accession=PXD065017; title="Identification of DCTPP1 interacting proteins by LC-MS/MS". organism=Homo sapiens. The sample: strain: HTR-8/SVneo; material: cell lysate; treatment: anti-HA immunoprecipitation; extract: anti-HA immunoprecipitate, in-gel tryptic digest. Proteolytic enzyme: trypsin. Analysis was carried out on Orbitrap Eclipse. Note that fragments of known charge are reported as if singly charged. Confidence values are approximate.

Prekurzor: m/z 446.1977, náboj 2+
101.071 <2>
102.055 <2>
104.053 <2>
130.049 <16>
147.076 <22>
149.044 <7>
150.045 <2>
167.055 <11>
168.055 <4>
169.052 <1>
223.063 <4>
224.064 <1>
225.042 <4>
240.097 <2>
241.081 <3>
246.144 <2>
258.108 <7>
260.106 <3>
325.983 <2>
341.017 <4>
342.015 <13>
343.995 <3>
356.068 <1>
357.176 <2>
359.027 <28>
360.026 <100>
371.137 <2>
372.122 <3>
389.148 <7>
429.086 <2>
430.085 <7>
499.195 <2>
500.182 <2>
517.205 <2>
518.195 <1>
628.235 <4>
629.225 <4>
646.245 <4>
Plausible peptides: {"QEMQEVQ": "99%"}
Elemental formula: C35H58N10O15S | Calculated monoisotopic mass: 890.3804 Da | Bonds covered: 5 of 6 | Protein match: Heterogeneous nuclear ribonucleoproteins A2/B1 (HNRNPA2B1, P22626) | Location: 191-197 | Taxon: Homo sapiens | Observed mass: 890.381 Da | Residues the ladder does not order: Q1-E2
Annotation:
101.071 <2> <a1>
102.055 <2> <Imm-E>
104.053 <2> <Imm-M>
130.049 <16> <y1-NH3>
147.076 <22> <y1>
149.044 <7> <?>
150.045 <2> <?>
167.055 <11> <?>
168.055 <4> <?>
169.052 <1> <?>
223.063 <4> <?>
224.064 <1> <?>
225.042 <4> <?>
240.097 <2> <b2-H2O>
241.081 <3> <b2-NH3>
246.144 <2> <y2>
258.108 <7> <b2>
260.106 <3> <?>
325.983 <2> <?>
341.017 <4> <?>
342.015 <13> <?>
343.995 <3> <?>
356.068 <1> <?>
357.176 <2> <y3-H2O>
359.027 <28> <?>
360.026 <100> <?>
371.137 <2> <b3-H2O>
372.122 <3> <b3-NH3>
389.148 <7> <b3>
429.086 <2> <?>
430.085 <7> <?>
499.195 <2> <b4-H2O>
500.182 <2> <b4-NH3>
517.205 <2> <b4>
518.195 <1> <?>
628.235 <4> <b5-H2O>
629.225 <4> <b5-NH3>
646.245 <4> <b5>